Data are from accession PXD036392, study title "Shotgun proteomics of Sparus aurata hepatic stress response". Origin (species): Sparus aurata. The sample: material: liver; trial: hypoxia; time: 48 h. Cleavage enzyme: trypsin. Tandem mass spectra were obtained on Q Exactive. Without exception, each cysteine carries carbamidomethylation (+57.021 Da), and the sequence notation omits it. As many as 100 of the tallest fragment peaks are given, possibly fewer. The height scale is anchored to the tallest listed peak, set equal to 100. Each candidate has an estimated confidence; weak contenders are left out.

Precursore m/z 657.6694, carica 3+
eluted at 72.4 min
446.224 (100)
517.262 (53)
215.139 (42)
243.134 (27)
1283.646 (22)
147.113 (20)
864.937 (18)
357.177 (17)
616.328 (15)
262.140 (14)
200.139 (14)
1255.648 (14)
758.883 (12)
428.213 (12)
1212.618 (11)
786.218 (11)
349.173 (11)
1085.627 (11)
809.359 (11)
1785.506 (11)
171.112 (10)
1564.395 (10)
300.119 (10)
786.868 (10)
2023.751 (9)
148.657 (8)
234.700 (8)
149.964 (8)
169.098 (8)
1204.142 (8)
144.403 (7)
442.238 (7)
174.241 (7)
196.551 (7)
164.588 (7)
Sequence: IENVNERWNSLVAPSDK [confident]
Mods: none
Precursor mass error: +0.3 ppm
Bonds covered: 8 of 16
Protein match: Cytoplasmic aconitate hydratase (ACO1, A0A671UBX0)
Measured neutral mass: 1969.986 Da
Order taken from the database: I1-E2, V4-L11
Identified fragments:
147.11,y1
169.10,internal AP
171.11,internal VA
215.14,a2
243.13,b2
262.14,y2
300.12,internal PSD
349.17,y3
357.18,b3
428.21,y4-H2O
446.22,y4
517.26,y5
616.33,y6
864.94,y15++
1255.65,y11-NH3